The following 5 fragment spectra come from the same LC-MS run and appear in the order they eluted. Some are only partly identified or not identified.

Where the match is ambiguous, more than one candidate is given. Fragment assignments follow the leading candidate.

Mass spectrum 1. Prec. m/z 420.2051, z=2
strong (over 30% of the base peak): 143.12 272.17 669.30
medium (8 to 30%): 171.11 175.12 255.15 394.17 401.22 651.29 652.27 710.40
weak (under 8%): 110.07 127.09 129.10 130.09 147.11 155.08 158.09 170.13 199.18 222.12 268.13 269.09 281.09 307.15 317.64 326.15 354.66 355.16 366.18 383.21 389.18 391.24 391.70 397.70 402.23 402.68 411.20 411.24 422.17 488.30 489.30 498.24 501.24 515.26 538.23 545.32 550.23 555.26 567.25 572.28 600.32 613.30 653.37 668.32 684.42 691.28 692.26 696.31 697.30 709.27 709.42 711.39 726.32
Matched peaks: 175.12 y(1) +R, 272.17 y(2) +P, 401.22 y(3) +E, 515.26 y(4) +N, 572.28 y(5) +G, 669.30 y(6) +N[-17.0265], 391.70 y(7)(2+) +I, 171.11 b(2) +GI, 268.13 b(3) +N[-17.0265], 158.09 y(1)-NH3, 255.15 y(2)-NH3, 383.21 y(3)-H2O, 498.24 y(4)-NH3, 555.26 y(5)-NH3, 651.29 y(6)-H2O, 652.27 y(6)-NH3, 326.15 y(6)-H2O(2+), 550.23 b(6)-H2O, 143.12 a(2), 411.20 precursor-H2O(2+), 269.09 internal-N[-17.0265]GN
Candidate peptides:
1. GIN[-17.0265]GNEPR (0.75)
Measured neutral mass: 838.396 Da

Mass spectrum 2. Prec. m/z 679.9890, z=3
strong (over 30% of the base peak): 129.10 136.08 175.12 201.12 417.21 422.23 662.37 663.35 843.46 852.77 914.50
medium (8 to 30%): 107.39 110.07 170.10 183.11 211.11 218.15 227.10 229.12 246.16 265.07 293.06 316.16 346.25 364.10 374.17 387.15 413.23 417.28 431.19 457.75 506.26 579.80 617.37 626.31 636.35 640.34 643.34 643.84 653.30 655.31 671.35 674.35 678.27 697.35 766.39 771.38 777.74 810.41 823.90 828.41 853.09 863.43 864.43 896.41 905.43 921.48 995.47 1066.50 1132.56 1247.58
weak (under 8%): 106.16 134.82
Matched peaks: 218.15 y(2) +AK, 346.25 y(3) +K, 417.28 y(4) +A, 617.37 y(6) +AE, 843.46 y(8) +PE, 422.23 y(8)(2+), 914.50 y(9) +A, 457.75 y(9)(2+), 1132.56 y(10) +W[+31.9898], 1247.58 y(11) +D, 905.43 y(17)(2+), 229.12 b(2) +EV, 129.10 y(1)-H2O, 413.23 y(8)-H2O(2+), 896.41 y(17)-H2O(2+), 211.11 b(2)-H2O, 374.17 b(3)-H2O, 431.19 b(4)-H2O, 201.12 a(2), 227.10 internal-PE, 387.15 internal-DGVD, 136.08 Imm-Y
Candidate peptides:
1. EVYGADGVDW[+31.9898]APEAEAKAK (0.90)
Elemental formula: C89H132N22O33
Calculated mass: 2036.9327 Da
Error: +6.1 ppm
Matched intensity: 48%
Protein match: Formate--tetrahydrofolate ligase (fhs, A0A8S0VVP6)
Location: 482-500
Protein's organism: Acididesulfobacillus acetoxydans
Measured neutral mass: 2036.945 Da

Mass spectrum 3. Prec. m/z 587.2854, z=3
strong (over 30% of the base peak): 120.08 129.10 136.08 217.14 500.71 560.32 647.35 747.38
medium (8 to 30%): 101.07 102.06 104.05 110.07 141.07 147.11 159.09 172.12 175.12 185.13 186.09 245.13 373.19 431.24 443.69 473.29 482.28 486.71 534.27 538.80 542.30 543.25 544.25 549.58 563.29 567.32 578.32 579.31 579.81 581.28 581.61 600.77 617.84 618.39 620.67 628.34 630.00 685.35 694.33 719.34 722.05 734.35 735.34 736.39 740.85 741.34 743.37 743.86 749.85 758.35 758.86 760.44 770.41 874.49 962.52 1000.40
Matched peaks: 473.29 y(4), 560.32 y(5) +S, 647.35 y(6) +S, 760.44 y(7) +L, 874.49 y(8) +N, 694.33 y(12)(2+), 758.35 y(13)(2+) +Q, 245.13 b(2) +MI, 373.19 b(3) +Q, 1000.40 b(8), 542.30 y(5)-H2O, 749.85 y(13)-NH3(2+), 217.14 a(2), 581.28 precursor-H2O(3+), 581.61 precursor-NH3(3+), 101.07 Imm-Q, 104.05 Imm-M, 136.08 Imm-Y
Candidate peptides:
1. MIQYAEQNLSSGQRI and a sodium ion in place of a proton (+21.982 Da), position not fixed by the fragments (0.90)
Protein match: Small, acid-soluble spore proteins, alpha/beta type (DEACI_4024, A0A8S0X1K5)
Location: 54-68
Protein's organism: Acididesulfobacillus acetoxydans
Measured neutral mass: 1758.834 Da

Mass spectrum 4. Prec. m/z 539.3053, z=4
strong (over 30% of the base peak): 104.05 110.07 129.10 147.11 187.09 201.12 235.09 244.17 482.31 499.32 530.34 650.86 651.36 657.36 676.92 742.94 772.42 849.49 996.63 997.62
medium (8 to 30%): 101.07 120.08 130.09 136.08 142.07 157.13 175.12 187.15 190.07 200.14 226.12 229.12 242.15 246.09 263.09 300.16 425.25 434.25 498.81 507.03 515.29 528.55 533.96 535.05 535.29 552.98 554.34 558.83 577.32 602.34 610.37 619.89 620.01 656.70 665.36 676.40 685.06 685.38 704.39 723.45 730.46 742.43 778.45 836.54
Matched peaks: 147.11 y(1) +K, 244.17 y(4)(2+) +IQV, 602.34 y(5) +D, 730.46 y(6) +K, 434.25 y(7)(2+) +H, 577.32 y(10)(2+) +NAT, 650.86 y(11)(2+) +F, 772.42 y(13)(2+) +DK, 515.29 y(13)(3+), 552.98 y(14)(3+) +I, 685.06 y(18)(3+), 129.10 y(1)-H2O, 130.09 y(1)-NH3, 849.49 y(7)-H2O, 425.25 y(7)-H2O(2+), 187.15 a(2), 535.05 precursor-NH3(4+), 101.07 Imm-Q, 110.07 Imm-H, 120.08 Imm-F, 651.36 y(11)(2+) isotope
Candidate peptides:
1. TLT[-18.0106]SLIDKFNATHKDIQVK (0.30)
2. T[-18.0106]LTSLIDKFNATHKDIQVK (0.30)
3. TLTS[-18.0106]LIDKFNATHKDIQVK (0.25)
Protein match: Bacterial extracellular solute-binding protein (DEACI_1310, A0A8S0XVX2)
Location: 54-72
Protein's organism: Acididesulfobacillus acetoxydans
Measured neutral mass: 2153.192 Da

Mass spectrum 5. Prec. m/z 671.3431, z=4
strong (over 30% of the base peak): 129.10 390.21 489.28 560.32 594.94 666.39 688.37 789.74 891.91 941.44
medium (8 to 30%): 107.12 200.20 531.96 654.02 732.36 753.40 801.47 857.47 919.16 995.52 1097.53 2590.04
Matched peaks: 390.21 y(4), 489.28 y(5) +V, 560.32 y(6) +A, 688.37 y(8) +GA, 801.47 y(9) +I, 891.91 b(16)(2+), 941.44 b(17)(2+) +V, 1097.53 b(21)(2+)
Candidate peptides:
1. GMKGPENFTILEQLADVIGAAVGASR, carrying a potassium ion in place of a proton (+37.956 Da) at an undetermined site (0.40)
Measured neutral mass: 2681.343 Da

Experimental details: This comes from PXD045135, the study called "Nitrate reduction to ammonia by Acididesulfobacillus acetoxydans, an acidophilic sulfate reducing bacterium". Derived from Acididesulfobacillus acetoxydans. Sample details: strain: DSM 29876; material: cells; medium: anoxic basal medium with glycerol and yeast extract; time: mid-exponential phase; treatment: sulfate as electron acceptor (20 mM sulfate). The protease used was trypsin. Instrument: Orbitrap Exploris 480 (fragmentation by HCD).